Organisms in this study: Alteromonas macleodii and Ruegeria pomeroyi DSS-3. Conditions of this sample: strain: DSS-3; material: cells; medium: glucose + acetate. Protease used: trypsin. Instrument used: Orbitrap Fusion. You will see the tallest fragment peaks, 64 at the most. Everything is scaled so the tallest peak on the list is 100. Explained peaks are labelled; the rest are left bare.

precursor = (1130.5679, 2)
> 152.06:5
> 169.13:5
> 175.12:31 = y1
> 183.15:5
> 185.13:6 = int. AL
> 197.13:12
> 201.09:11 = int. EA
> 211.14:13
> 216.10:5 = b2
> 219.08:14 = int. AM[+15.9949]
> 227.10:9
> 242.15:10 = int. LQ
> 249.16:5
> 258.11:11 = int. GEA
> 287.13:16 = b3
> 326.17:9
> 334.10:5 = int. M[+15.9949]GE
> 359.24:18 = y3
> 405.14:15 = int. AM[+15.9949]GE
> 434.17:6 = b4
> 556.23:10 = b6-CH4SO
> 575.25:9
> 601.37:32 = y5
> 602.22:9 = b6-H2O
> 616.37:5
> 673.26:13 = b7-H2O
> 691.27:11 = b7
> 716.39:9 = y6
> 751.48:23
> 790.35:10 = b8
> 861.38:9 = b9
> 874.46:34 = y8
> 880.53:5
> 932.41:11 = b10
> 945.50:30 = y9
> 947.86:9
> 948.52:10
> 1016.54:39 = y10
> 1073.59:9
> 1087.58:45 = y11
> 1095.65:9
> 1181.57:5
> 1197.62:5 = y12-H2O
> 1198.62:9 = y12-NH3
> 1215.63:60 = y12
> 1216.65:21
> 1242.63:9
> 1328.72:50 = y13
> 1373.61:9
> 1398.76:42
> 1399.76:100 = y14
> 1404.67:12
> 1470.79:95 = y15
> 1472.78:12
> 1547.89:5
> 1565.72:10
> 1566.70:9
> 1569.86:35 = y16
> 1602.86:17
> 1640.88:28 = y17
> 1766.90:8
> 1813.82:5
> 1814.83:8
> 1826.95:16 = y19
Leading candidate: SQAM[+15.9949]GEAVAALQAAAGTDLEALR
Confidence: 99%
Mods: oxidation on M4
Molecular formula: C93H158N28O35S
Mass error: +2.1 ppm
Matched intensity: 72%
Bonds covered: 17 of 22
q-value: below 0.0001
Protein match: Cytochrome c-554 (cycF, Q5LRM6)
Residues: 115-137
Protein's organism: Ruegeria pomeroyi
Residues the ladder does not order: S1-Q2, G5-E6, G16-T17, L19-E20, A21-L22